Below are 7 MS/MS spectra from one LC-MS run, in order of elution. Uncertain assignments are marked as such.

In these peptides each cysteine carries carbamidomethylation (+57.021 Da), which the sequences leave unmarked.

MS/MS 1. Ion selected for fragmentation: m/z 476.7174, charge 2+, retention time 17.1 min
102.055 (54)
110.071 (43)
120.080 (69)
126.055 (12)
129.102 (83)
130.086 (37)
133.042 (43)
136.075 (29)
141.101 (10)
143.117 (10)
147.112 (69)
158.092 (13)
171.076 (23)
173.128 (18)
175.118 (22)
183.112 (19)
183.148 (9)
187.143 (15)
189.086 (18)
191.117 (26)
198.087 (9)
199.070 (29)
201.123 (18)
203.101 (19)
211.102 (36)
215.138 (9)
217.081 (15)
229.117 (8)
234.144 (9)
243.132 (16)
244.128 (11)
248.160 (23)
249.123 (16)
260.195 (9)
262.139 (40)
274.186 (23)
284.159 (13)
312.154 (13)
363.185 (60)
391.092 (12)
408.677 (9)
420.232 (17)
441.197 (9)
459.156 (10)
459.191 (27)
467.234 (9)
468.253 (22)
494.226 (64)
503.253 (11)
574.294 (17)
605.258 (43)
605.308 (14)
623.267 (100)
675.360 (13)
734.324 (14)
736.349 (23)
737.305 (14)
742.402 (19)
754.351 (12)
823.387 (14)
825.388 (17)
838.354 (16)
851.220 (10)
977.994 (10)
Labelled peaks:
147.112  y1 +K
262.139  y2 +D
363.185  y3 +T
494.226  y4 +M
623.267  y5 +E
736.349  y6 +I
823.387  y7 +S
217.081  b2 +ES
129.102  y1-H2O
130.086  y1-NH3
244.128  y2-H2O
605.258  y5-H2O
199.070  b2-H2O
312.154  b3-H2O
441.197  b4-H2O
102.055  a1
189.086  a2
Interpretation: ESIEMTDK [very strong]
PTMs: none
Molecular formula: C38H65N9O17S

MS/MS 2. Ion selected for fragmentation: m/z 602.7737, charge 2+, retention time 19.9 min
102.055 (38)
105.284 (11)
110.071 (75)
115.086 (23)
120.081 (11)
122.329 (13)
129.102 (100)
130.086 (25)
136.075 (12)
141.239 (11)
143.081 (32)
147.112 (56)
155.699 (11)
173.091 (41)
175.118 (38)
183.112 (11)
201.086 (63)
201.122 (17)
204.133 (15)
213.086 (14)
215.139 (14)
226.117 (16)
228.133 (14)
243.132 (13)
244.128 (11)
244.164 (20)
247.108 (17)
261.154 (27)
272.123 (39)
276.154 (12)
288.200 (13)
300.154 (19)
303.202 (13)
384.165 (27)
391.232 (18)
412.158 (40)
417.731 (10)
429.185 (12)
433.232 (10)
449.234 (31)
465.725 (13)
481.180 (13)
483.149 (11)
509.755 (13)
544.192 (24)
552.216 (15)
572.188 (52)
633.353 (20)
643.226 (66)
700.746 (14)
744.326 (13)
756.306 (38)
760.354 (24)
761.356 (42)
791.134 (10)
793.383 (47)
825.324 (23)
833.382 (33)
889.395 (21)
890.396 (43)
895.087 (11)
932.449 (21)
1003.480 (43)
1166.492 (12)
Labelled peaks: no ion series assigned
Interpretation: unidentified

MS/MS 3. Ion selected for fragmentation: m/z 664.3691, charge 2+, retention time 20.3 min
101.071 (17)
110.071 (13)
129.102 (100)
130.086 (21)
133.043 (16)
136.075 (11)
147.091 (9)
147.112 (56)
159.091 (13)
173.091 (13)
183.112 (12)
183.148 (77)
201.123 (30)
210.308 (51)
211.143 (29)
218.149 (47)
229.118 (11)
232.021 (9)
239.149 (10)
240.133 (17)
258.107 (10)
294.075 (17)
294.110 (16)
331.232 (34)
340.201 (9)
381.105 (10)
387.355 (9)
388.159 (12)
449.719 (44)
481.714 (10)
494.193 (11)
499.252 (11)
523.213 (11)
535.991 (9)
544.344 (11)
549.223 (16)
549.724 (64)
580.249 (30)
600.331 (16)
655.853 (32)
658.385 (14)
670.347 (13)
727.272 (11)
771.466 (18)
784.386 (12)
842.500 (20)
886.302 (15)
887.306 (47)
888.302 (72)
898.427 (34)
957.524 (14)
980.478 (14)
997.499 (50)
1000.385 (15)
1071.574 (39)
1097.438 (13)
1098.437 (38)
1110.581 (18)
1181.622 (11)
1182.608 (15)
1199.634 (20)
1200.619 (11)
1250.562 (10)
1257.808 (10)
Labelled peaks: no ion series assigned
Interpretation: none found

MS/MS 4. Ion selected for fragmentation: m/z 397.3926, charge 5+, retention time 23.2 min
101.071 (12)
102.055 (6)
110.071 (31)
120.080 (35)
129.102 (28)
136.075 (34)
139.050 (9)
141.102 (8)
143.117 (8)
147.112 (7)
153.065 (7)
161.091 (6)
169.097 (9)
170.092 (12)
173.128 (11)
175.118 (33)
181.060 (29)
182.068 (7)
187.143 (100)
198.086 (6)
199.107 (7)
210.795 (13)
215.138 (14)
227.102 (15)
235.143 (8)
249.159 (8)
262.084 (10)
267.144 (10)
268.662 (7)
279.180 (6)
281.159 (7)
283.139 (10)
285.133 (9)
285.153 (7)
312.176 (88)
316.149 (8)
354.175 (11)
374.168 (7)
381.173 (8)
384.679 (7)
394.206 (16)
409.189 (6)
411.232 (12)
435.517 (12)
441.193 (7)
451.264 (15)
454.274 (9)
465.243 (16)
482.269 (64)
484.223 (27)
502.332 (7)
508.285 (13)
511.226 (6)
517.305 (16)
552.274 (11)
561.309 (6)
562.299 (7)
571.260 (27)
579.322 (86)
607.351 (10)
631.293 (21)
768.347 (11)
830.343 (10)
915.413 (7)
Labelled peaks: no ion series assigned
Interpretation: no peptide assigned

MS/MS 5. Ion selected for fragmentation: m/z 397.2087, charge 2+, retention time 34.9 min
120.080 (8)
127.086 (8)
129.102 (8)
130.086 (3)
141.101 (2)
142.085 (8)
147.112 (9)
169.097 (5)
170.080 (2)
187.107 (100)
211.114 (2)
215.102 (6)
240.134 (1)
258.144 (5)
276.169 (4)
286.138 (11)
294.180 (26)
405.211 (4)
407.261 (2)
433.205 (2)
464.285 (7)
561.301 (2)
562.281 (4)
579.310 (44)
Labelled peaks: no ion series assigned
Interpretation: not identified

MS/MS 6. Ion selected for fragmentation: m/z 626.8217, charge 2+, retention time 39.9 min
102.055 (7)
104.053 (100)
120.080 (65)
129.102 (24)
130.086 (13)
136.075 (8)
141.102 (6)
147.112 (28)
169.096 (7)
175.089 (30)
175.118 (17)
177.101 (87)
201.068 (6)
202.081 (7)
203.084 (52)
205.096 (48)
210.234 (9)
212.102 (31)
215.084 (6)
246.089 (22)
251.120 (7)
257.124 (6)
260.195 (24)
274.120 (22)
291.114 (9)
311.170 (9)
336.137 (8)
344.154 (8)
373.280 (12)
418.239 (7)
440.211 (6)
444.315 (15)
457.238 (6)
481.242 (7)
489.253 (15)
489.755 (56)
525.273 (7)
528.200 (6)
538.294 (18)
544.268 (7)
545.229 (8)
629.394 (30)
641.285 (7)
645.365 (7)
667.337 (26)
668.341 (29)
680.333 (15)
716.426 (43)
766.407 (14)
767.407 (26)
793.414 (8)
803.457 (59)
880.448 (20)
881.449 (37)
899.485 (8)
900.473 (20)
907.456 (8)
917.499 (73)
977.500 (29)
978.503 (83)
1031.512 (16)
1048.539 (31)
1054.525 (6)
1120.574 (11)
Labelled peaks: no ion series assigned
Interpretation: unidentified

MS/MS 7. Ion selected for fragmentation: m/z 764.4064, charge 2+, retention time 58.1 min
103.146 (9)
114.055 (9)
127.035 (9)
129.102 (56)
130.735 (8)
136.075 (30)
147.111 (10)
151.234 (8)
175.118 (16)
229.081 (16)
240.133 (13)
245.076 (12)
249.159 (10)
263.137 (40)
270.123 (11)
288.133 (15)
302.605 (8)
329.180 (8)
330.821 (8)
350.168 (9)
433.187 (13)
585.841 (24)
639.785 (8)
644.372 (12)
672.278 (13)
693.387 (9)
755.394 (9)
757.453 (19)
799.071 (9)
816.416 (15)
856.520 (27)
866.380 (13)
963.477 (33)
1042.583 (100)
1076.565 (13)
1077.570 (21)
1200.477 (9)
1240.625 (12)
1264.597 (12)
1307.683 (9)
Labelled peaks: no ion series assigned
Interpretation: no peptide assigned

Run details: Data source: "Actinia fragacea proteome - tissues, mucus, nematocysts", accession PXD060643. The sample material stems from Actinia fragacea. Conditions of this sample: extract: SDT buffer protein extract, trypsin digest. Proteolysis: trypsin. Instrument of acquisition: Q Exactive HF.